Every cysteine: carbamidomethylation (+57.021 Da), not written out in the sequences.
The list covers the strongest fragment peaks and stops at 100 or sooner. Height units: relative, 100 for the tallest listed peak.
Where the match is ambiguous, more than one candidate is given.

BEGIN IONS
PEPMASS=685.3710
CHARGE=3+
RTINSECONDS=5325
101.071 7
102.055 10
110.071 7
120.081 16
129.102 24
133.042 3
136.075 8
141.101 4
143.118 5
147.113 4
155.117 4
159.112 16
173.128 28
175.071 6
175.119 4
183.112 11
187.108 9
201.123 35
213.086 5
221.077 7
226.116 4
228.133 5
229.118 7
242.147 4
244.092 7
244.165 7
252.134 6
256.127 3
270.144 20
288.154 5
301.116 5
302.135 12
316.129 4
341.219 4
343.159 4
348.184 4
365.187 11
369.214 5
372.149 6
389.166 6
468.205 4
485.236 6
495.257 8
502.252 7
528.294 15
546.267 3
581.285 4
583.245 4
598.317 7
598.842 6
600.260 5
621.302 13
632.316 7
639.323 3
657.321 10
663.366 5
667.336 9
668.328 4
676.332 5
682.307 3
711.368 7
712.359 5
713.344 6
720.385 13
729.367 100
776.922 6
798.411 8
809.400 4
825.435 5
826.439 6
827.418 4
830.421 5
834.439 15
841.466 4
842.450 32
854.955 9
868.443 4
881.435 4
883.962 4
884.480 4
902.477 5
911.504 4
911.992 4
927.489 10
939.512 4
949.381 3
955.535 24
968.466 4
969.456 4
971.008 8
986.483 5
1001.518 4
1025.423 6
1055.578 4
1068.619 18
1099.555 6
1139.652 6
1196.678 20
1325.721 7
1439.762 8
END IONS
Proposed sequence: LSSVDINEGALLLPHFNSK (near certain)
Modifications: none
Precursor mass error: +3.3 ppm
Cleavages seen: 17 of 18
Observed mass: 2053.091 Da
Cleavage: one end was not made by the enzyme
Stretches of unproven order: N17-S18
Peak identities:
- 102.055: E immonium
- 110.071: H immonium
- 120.081: F immonium
- 129.102: y1-H2O
- 147.113: y1
- 159.112: int. SV-CO
- 173.128: a2
- 175.071: int. SS
- 183.112: b2-H2O
- 187.108: int. SV
- 201.123: b2
- 228.133: int. IN
- 229.118: int. DI
- 244.092: int. NE
- 270.144: b3-H2O
- 288.154: b3
- 301.116: int. NEG
- 302.135: int. SVD
- 343.159: int. DIN
- 348.184: y3
- 365.187: y6²⁺
- 369.214: b4-H2O
- 372.149: int. NEGA
- 389.166: int. SSVD
- 495.257: y4
- 502.252: b5
- 598.842: y11²⁺
- 632.316: y5
- 663.366: y12²⁺
- 711.368: b7-H2O
- 712.359: b7-NH3
- 720.385: y13²⁺
- 729.367: b7
- 776.922: y14²⁺
- 825.435: y7-NH3
- 834.439: y15²⁺
- 842.450: y7
- 883.962: y16²⁺
- 902.477: b17-NH3²⁺
- 927.489: y17²⁺
- 955.535: y8
- 968.466: b10-H2O
- 969.456: b10-NH3
- 971.008: y18²⁺
- 986.483: b10
- 1068.619: y9
- 1099.555: b11
- 1139.652: y10
- 1196.678: y11
- 1325.721: b13
- 1439.762: y13

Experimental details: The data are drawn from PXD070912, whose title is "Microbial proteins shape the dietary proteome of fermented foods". Sample conditions: material: tempeh; extract: SDS lysate, S-Trap tryptic peptides. The digestion used trypsin. Mass spectrometer: Orbitrap Exploris 480. Fragmentation method: HCD.